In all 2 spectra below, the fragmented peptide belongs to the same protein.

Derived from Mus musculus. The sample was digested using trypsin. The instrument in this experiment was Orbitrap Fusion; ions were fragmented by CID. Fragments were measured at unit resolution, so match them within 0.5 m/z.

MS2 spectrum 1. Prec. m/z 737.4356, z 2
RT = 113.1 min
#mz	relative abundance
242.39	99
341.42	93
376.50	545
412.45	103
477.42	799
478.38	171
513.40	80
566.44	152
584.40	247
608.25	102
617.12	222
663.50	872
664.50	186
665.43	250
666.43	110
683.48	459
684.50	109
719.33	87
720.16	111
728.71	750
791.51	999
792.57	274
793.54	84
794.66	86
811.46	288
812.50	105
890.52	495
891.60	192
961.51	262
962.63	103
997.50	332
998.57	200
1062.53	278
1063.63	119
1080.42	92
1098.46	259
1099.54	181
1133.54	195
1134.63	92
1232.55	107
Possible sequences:
- LQVATAVQWTK[+229.1629] [confident, 99%]
Fragment assignments:
791.51: y4+
663.50: y3+
477.42: y2+
728.71: prec-H2O++
376.50: y1+
890.52: y5+
683.48: b7+
997.50: b9+
811.46: b8+
1062.53: y7+
792.57: y4+ 13C
961.51: y6+
1098.46: b10+
665.43: b7-H2O+
584.40: b6+
617.12: y9++
998.57: b9+ 13C
1133.54: y8+
891.60: y5+ 13C
664.50: y3+ 13C
1099.54: b10+ 13C
478.38: y2+ 13C
566.44: b6-H2O+
1063.63: y7+ 13C
666.43: b7-H2O+ 13C
684.50: b7+ 13C
1232.55: y9+
812.50: b8+ 13C
962.63: y6+ 13C
412.45: b4+
242.39: b2+
341.42: b3+
1134.63: y8+ 13C
513.40: b5+

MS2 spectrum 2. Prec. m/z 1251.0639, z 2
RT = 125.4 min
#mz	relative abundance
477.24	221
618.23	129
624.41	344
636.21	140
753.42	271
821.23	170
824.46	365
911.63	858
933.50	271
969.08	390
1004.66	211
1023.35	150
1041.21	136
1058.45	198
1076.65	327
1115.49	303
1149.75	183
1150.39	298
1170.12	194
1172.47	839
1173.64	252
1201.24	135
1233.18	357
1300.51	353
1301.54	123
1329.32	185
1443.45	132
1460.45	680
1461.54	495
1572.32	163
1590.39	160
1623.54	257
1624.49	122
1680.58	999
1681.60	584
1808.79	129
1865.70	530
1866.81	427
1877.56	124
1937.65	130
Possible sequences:
- SDFGSAAGQGYC[+57.0215]QGGFSAEFTK[+229.1629] [confident, 99%]
Fragment assignments:
1680.58: y13+
911.63: y6+
1172.47: y9+
1460.45: y11+
1681.60: y13+ 13C
1865.70: y15+
1461.54: y11+ 13C
1866.81: y15+ 13C
969.08: y16++
824.46: y5+
1300.51: y10+
624.41: y3+
1076.65: y19++
1115.49: y8+
1150.39: y20++
933.50: y15++
753.42: y4+
1623.54: y12+
1173.64: y9+ 13C
477.24: y2+
1004.66: y17++
1058.45: y7+
1329.32: b13+
821.23: b9+
1572.32: b16-H2O+
1590.39: b16+
1023.35: b11-H2O+
636.21: b7+
1041.21: b11+
1201.24: b12+
1443.45: b15+
1808.79: y14+
618.23: b7-H2O+
1877.56: b19+
1301.54: y10+ 13C
1624.49: y12+ 13C

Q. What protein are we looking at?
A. Integrin alpha-5 (Itga5, P11688).

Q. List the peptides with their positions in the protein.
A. SDFGSAAGQGYCQGGFSAEFTK (197-218), LQVATAVQWTK (984-994).

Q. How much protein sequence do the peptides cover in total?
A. Together they cover 33 out of 1053 residues (3%).